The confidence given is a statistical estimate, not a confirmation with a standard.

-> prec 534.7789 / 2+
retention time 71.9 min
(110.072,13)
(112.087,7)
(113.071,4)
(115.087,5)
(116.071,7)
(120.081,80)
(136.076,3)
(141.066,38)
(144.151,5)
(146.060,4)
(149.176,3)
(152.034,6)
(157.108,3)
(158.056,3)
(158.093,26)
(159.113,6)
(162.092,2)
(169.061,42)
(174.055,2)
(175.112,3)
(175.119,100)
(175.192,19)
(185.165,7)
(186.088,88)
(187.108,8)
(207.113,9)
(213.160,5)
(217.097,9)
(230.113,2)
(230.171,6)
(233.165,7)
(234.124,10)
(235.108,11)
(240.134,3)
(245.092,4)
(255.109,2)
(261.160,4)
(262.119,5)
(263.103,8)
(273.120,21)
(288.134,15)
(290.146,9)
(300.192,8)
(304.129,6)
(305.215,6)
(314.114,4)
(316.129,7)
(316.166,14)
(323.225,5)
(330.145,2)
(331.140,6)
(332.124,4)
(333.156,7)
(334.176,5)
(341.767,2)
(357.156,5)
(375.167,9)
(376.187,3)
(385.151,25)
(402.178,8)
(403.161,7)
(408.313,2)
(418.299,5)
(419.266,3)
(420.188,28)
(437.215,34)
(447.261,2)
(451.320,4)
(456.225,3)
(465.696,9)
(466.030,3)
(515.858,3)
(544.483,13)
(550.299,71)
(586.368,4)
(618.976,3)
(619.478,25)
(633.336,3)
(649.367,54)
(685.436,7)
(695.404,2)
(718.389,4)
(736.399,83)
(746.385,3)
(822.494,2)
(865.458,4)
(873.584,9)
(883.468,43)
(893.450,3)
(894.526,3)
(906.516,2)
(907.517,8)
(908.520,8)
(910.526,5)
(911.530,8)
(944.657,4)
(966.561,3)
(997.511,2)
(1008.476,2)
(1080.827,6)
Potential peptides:
1) ANFSVIFDR: 75%
2) ANFSVLFDR: 25%
Measured neutral mass: 1067.543 Da
Annotation (first sequence):
112.087,imm(R-NH3)
120.081,imm(F)
157.108,y1-H2O
158.093,a2
159.113,int SV-CO
169.061,b2-NH3
175.119,y1
185.165,int VI-CO
186.088,b2
187.108,int SV
207.113,int FS-CO
213.160,int VI
217.097,int FS-H2O
233.165,int IF-CO
234.124,int NF-CO
235.108,int FS
261.160,int IF
262.119,int NF
263.103,int FD
273.120,y2-NH3
290.146,y2
300.192,int SVI
316.129,b3-NH3
316.166,int FSV-H2O
333.156,b3
334.176,int FSV
376.187,int IFD
402.178,b4-H2O
403.161,b4-NH3
420.188,b4
437.215,y3
447.261,int FSVI
550.299,y4
649.367,y5
718.389,y6-H2O
736.399,y6
865.458,y7-H2O
883.468,y7
997.511,y8

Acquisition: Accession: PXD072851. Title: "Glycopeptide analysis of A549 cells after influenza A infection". Host proteins cross-linked to influenza A haemagglutinin were knocked down by siRNA in A549 cells, and the effect on the host proteome and on haemagglutinin glycosylation after infection was measured. Full proteome and glycopeptide-enriched samples were TMT-labelled, pooled and pre-fractionated before LC-MS/MS; these runs are full-proteome fractions of one TMT set. Experimental condition: organism: Homo sapiens; influenza A virus; strain: A549; material: cells; fraction: F14. Enzymatic digestion was performed using trypsin. Fragmentation by HCD.